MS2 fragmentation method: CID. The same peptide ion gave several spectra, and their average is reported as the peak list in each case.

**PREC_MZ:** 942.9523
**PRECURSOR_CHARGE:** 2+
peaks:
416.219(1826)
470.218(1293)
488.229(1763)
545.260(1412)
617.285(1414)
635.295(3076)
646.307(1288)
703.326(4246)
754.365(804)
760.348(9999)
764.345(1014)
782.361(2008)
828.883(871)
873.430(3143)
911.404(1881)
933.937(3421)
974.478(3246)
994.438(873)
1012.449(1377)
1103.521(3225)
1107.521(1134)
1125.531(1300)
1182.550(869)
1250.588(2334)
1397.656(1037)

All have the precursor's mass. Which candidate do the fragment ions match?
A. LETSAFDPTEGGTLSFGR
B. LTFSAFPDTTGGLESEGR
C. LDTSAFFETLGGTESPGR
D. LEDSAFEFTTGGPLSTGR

C, that is, LDTSAFFETLGGTESPGR. Matched b and y ions per candidate: 1 for A, 0 for B, 18 for C and 1 for D.

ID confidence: 0.99
Labelled peaks:
416.219  y4
470.218  b5-H2O
488.229  b5
545.260  y5
617.285  b6-H2O
635.295  b6
646.307  y6
703.326  y7
754.365  a7
760.348  y8
764.345  b7-H2O
782.361  b7
828.883  y16^2
873.430  y9
911.404  b8
933.937  prec-H2O^2
974.478  y10
994.438  b9-H2O
1012.449  b9
1103.521  y11
1107.521  b10-H2O
1125.531  b10
1182.550  b11
1250.588  y12
1397.656  y13